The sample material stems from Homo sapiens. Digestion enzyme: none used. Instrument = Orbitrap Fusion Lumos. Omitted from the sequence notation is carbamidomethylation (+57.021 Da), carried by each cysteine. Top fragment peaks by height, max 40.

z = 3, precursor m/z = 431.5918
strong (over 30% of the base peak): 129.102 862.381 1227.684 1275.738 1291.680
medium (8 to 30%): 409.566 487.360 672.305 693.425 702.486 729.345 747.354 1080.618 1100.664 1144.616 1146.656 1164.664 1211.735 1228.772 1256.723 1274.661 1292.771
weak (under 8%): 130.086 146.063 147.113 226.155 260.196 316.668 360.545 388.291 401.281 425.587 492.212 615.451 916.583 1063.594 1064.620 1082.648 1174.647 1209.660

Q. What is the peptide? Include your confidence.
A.
1) KTM[Oxidation]DVSKVKLK (confident, 99%)

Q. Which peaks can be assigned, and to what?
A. {"129.102": "y1-18", "130.086": "y1-17", "147.113": "y1", "260.196": "y2", "388.291": "y3", "401.281": "y7(2+)", "425.587": "prec-18(3+)", "487.360": "y4", "492.212": "b4", "615.451": "y5", "702.486": "y6", "916.583": "y8", "1100.664": "y10-64", "1146.656": "b10", "1164.664": "y10"}

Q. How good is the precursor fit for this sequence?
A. theoretical_mz=431.5917; error=+0.2 ppm.